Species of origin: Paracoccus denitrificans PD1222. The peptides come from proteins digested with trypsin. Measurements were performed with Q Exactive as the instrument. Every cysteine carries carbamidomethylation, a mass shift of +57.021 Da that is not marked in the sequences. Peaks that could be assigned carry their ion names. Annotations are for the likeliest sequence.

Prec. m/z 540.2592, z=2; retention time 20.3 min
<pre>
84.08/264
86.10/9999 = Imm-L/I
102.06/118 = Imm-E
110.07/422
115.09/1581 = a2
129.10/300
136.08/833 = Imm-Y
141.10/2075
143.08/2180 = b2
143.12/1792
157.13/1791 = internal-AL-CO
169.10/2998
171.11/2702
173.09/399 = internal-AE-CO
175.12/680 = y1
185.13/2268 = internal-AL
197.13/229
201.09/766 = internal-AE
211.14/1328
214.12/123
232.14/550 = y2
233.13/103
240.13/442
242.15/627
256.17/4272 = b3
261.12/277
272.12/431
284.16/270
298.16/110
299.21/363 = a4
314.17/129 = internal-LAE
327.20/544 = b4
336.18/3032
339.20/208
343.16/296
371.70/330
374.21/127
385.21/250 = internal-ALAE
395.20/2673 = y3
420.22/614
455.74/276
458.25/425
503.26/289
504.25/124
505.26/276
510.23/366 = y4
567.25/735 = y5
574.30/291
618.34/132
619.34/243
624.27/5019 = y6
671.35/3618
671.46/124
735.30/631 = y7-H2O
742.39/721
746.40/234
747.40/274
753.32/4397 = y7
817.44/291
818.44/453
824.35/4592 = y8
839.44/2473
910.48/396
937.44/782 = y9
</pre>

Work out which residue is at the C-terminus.
Arginine (R)

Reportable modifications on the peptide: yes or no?
No, none to report.

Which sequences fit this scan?
AALAEGGDYGR
Confidence: almost certain, 99%

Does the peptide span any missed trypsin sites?
Count: 0.

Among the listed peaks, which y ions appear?
y1, y2, y3, y4, y5, y6, y7, y8 and y9.